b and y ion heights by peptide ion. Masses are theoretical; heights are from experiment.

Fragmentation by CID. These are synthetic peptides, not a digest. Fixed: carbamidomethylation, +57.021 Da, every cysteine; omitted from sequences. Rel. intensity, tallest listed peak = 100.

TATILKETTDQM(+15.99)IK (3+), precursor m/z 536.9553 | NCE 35
{173.092, 5%} = b2 | {204.120, 1%} = y3++ | {260.197, 1%} = y2 | {268.149, 1%} = y4++ | {274.140, 2%} = b3 |
{325.663, 2%} = y5++ | {376.186, 3%} = y6++ | {379.226, 1%} = b7++ | {387.224, 1%} = b4 | {407.232, 2%} = y3 |
{426.710, 2%} = y7++ | {480.274, 3%} = b9++ | {491.232, 2%} = y8++ | {500.308, 6%} = b5 | {535.291, 1%} = y4 |
{537.787, 1%} = b10++ | {555.279, 8%} = y9++ | {601.817, 1%} = b11++ | {611.821, 24%} = y10++ | {628.403, 1%} = b6 |
{650.318, 8%} = y5 | {668.363, 22%} = y11++ | {675.334, 2%} = b12++ | {718.887, 100%} = y12++ | {731.877, 2%} = b13++ |
{751.365, 3%} = y6 | {754.405, 2%} = y13++ | {757.445, 1%} = b7 | {852.413, 1%} = y7 | {858.493, 3%} = b8 |
{959.541, 1%} = b9 | {981.456, 1%} = y8 | {1074.568, 1%} = b10 | {1109.551, 1%} = y9 | {1202.626, 1%} = b11

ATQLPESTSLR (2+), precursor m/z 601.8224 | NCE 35
{173.092, 1%} = b2 | {175.119, 1%} = y1 | {282.161, 1%} = y5++ | {288.203, 1%} = y2 | {301.151, 19%} = b3 |
{375.235, 3%} = y3 | {395.209, 2%} = y7++ | {414.235, 36%} = b4 | {451.751, 1%} = y8++ | {476.283, 2%} = y4 |
{511.287, 1%} = b5 | {515.780, 15%} = y9++ | {563.315, 2%} = y5 | {566.304, 2%} = y10++ | {640.330, 1%} = b6 |
{692.357, 2%} = y6 | {727.362, 1%} = b7 | {789.410, 100%} = y7 | {828.410, 1%} = b8 | {902.494, 14%} = y8 |
{915.442, 1%} = b9 | {1028.526, 1%} = b10 | {1030.553, 2%} = y9

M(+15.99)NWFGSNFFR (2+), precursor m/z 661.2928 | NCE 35
{262.086, 19%} = b2 | {322.187, 12%} = y2 | {364.180, 1%} = y6++ | {448.165, 52%} = b3 | {469.256, 15%} = y3 |
{530.754, 4%} = y8++ | {583.299, 10%} = y4 | {587.775, 3%} = y9++ | {595.233, 23%} = b4 | {652.255, 46%} = b5 |
{670.331, 12%} = y5 | {727.352, 76%} = y6 | {739.287, 2%} = b6 | {853.330, 4%} = b7 | {874.421, 100%} = y7 |
{1000.398, 5%} = b8 | {1060.500, 32%} = y8 | {1147.467, 4%} = b9 | {1174.543, 3%} = y9

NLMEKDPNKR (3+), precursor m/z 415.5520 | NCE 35
{175.119, 4%} = y1 | {209.132, 1%} = y3++ | {228.134, 9%} = b2 | {257.658, 67%} = y4++ | {303.214, 5%} = y2 |
{308.660, 1%} = b5++ | {315.172, 2%} = y5++ | {359.175, 3%} = b3 | {379.219, 13%} = y6++ | {414.700, 1%} = b7++ |
{417.257, 1%} = y3 | {443.741, 15%} = y7++ | {488.217, 2%} = b4 | {509.261, 100%} = y8++ | {514.310, 7%} = y4 |
{565.803, 12%} = y9++ | {616.312, 1%} = b5 | {629.337, 2%} = y5 | {731.339, 19%} = b6 | {757.432, 1%} = y6 |
{828.392, 1%} = b7 | {886.474, 1%} = y7 | {942.435, 1%} = b8

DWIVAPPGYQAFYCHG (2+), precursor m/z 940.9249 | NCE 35
{302.114, 7%} = b2 | {373.129, 3%} = y3 | {415.198, 12%} = b3 | {514.266, 11%} = b4 | {523.213, 1%} = y8++ |
{536.192, 2%} = y4 | {585.303, 37%} = b5 | {600.251, 1%} = y10++ | {648.777, 21%} = y11++ | {682.356, 4%} = b6 |
{683.261, 2%} = y5 | {684.296, 6%} = y12++ | {733.830, 4%} = y13++ | {754.298, 2%} = y6 | {779.409, 2%} = b7 |
{790.372, 5%} = y14++ | {836.430, 2%} = b8 | {882.356, 3%} = y7 | {883.411, 3%} = y15++ | {903.409, 6%} = b15++ |
{999.493, 2%} = b9 | {1045.420, 1%} = y8 | {1102.441, 2%} = y9 | {1127.552, 1%} = b10 | {1198.589, 1%} = b11 |
{1199.494, 4%} = y10 | {1296.547, 100%} = y11 | {1345.658, 2%} = b12 | {1367.584, 17%} = y12 | {1466.652, 4%} = y13 |
{1508.721, 1%} = b13 | {1668.752, 1%} = b14

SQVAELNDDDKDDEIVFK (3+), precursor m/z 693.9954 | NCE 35
{216.098, 12%} = b2 | {253.670, 1%} = y4++ | {294.181, 1%} = y2 | {315.166, 8%} = b3 | {318.192, 1%} = y5++ |
{386.203, 2%} = b4 | {393.250, 1%} = y3 | {433.219, 1%} = y7++ | {497.266, 3%} = y8++ | {506.334, 1%} = y4 |
{515.246, 2%} = b5 | {554.780, 2%} = y9++ | {608.278, 1%} = b11++ | {612.293, 5%} = y10++ | {628.330, 3%} = b6 |
{635.376, 28%} = y5 | {669.807, 1%} = y11++ | {723.305, 1%} = b13++ | {726.828, 7%} = y12++ | {742.373, 2%} = b7 |
{750.403, 4%} = y6 | {783.370, 16%} = y13++ | {787.826, 1%} = b14++ | {844.368, 1%} = b15++ | {847.891, 23%} = y14++ |
{857.400, 1%} = b8 | {865.430, 5%} = y7 | {883.410, 100%} = y15++ | {893.903, 1%} = b16++ | {972.427, 1%} = b9 |
{993.525, 9%} = y8 | {996.973, 1%} = y17++ | {1087.454, 1%} = b10 | {1108.552, 1%} = y9 | {1215.549, 1%} = b11 |
{1223.579, 1%} = y10 | {1330.576, 1%} = b12 | {1338.606, 1%} = y11 | {1565.733, 1%} = y13 | {1574.645, 1%} = b14

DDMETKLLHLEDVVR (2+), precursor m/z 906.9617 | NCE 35
{274.187, 2%} = y2 | {362.102, 5%} = b3 | {373.256, 21%} = y3 | {417.189, 1%} = b7++ | {434.238, 1%} = y7++ |
{488.283, 13%} = y4 | {491.144, 4%} = b4 | {542.261, 1%} = b9++ | {547.322, 3%} = y9++ | {592.192, 11%} = b5 |
{598.803, 1%} = b10++ | {611.369, 6%} = y10++ | {617.325, 15%} = y5 | {661.893, 19%} = y11++ | {663.324, 3%} = b11++ |
{720.287, 6%} = b6 | {720.837, 6%} = b12++ | {726.414, 6%} = y12++ | {730.409, 29%} = y6 | {770.372, 1%} = b13++ |
{833.371, 24%} = b7 | {849.448, 55%} = y14++ | {867.468, 100%} = y7 | {946.455, 22%} = b8 | {980.552, 76%} = y8 |
{1083.514, 18%} = b9 | {1093.636, 60%} = y9 | {1196.598, 10%} = b10 | {1221.731, 14%} = y10 | {1322.779, 8%} = y11 |
{1325.641, 9%} = b11 | {1440.667, 23%} = b12 | {1451.822, 2%} = y12 | {1539.736, 3%} = b13 | {1582.862, 1%} = y13 |
{1638.804, 7%} = b14

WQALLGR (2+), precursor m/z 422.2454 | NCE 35
{175.119, 1%} = y1 | {232.140, 3%} = y2 | {265.176, 1%} = y5++ | {315.145, 45%} = b2 | {329.206, 1%} = y6++ |
{345.224, 8%} = y3 | {386.182, 8%} = b3 | {458.309, 13%} = y4 | {499.266, 4%} = b4 | {529.346, 100%} = y5 |
{612.350, 2%} = b5 | {657.404, 6%} = y6 | {669.372, 1%} = b6